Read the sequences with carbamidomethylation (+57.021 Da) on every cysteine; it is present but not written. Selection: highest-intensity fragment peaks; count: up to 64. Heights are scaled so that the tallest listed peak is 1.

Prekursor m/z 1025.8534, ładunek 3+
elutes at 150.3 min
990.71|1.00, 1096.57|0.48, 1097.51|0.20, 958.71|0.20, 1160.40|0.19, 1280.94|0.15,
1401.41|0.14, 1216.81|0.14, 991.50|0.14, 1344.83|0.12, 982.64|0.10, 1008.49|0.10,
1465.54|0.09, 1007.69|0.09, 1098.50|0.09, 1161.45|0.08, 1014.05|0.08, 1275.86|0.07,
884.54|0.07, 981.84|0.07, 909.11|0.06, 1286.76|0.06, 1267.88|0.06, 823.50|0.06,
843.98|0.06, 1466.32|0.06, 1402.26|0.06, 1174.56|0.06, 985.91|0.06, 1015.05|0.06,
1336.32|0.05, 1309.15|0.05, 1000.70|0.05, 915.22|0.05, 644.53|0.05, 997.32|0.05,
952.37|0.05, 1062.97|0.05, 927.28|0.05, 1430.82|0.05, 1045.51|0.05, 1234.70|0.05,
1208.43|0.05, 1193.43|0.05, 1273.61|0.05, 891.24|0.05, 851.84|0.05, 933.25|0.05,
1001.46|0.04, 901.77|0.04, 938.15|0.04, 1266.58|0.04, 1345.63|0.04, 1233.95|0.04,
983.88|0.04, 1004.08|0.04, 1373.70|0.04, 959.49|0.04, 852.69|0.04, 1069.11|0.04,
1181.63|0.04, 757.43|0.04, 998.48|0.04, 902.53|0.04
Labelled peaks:
y6 757.43
y11 1373.70
y12 +G 1430.82
y17++ 990.71
b8 997.32
b9 +V 1096.57
b14++ 823.50
b16++ +GN 909.11
b17++ +V 958.71
b21++ 1216.81
b22++ +Q 1280.94
b23++ +Q 1344.83
b24++ +I 1401.41
b25++ +Q 1465.54
b8 13C 998.48
b9 13C 1097.51
Assignment: LHIYPDEEVPPEIIGNVCDQIQQIQK - 0.99
PTMs: only the fixed ones; Calculated mass: 3074.5383 Da; Precursor error: +0.0 ppm; Order not fixed by the main ion series: L1-E8, P10-I14, C18-Q20

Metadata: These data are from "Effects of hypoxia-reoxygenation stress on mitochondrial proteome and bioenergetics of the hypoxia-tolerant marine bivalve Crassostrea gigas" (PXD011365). Sample species: Magallana gigas. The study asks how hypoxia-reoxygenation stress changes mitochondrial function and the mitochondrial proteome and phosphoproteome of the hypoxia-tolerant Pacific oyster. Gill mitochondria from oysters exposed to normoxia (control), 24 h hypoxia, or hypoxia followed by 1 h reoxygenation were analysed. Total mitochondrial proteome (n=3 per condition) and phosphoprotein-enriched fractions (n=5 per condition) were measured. Experimental condition: material: gill mitochondria; extract: phosphoprotein-enriched mitochondrial proteins. Digestion was done with trypsin. Fragmentation mode: CID. Expect fragment mass errors of up to 0.5 m/z.